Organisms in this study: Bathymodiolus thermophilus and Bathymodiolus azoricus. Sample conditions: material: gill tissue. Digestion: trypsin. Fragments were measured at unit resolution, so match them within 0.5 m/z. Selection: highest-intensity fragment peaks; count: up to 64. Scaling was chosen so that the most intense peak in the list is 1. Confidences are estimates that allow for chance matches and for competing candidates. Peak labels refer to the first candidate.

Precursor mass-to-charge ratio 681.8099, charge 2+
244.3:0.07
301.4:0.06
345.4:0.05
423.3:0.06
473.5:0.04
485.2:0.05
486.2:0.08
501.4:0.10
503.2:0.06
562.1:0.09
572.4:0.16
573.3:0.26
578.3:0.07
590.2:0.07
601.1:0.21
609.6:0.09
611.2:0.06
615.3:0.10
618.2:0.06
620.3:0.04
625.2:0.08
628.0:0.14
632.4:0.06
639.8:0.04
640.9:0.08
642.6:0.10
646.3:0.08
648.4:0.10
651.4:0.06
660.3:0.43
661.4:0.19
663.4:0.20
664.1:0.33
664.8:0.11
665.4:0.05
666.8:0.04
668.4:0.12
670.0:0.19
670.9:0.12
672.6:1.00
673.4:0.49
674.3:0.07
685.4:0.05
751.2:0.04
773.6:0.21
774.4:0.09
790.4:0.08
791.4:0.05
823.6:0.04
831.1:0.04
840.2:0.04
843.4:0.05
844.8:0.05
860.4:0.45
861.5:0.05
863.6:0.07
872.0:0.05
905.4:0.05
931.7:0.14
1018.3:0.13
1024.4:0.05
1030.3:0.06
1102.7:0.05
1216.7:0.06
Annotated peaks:
y2	244.3
y5	573.3
y6	660.3
y7	773.6
y8	860.4
b5	503.2
b6	590.2
b8	790.4
b10	1018.3
y8-NH3	843.4
y12-H2O++	615.3
b5-H2O	485.2
b5-NH3	486.2
b7-H2O	685.4
precursor-H2O++	672.6
y6 13C	661.4
y7 13C	774.4
y8 13C	861.5
Candidate: DSNDASISNNTPK (99%)
Modified residues: none
Monoisotopic mass: 1361.6059 Da
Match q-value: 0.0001
Order taken from the database: D1-A5, P12-K13